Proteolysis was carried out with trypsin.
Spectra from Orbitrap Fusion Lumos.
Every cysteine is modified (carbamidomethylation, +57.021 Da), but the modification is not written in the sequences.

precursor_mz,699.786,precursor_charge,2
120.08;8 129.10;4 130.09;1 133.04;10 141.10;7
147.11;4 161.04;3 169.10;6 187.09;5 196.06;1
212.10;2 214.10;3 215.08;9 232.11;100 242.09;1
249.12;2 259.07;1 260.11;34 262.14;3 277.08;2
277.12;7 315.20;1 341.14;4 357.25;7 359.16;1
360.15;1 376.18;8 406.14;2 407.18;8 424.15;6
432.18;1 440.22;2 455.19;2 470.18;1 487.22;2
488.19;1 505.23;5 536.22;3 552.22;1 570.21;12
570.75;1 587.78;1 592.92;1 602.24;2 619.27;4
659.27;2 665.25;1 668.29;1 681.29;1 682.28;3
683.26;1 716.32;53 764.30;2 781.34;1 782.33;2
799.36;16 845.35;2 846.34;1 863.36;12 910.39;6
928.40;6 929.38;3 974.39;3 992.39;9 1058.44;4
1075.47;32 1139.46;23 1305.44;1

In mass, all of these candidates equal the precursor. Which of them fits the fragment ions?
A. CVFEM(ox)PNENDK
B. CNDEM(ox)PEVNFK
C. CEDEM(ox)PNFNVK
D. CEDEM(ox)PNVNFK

Choice A, CVFEM(ox)PNENDK. b and y ion matches: 14 for A, 1 for B, 1 for C and 1 for D.

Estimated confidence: 99%
Labelled peaks:
232.11: a_2
716.32: y_6
260.11: b_2
1075.47: y_9-CH4SO
1139.46: y_9
799.36: y_7-CH4SO
570.21: int PNEND
863.36: y_7
133.04: a_1
992.39: y_8
120.08: Imm-F
376.18: y_3
407.18: b_3
277.12: int FE
928.40: y_8-CH4SO
424.15: int FEM(ox)
505.23: y_4
147.11: y_1
619.27: y_5
129.10: y_1-H2O
341.14: int PNE
536.22: b_4
974.39: y_8-H2O
262.14: y_2
455.19: int PNEN
277.08: int EM(ox)
487.22: y_4-H2O
249.12: int FE-CO
602.24: y_5-NH3
845.35: y_7-H2O
212.10: int PN
406.14: int FEM(ox)-H2O
130.09: y_1-NH3
432.18: y_7++
242.09: b_2-H2O
488.19: y_4-NH3
846.34: y_7-NH3
359.16: y_3-NH3
665.25: b_5-H2O
683.26: b_5
259.07: int EM(ox)-H2O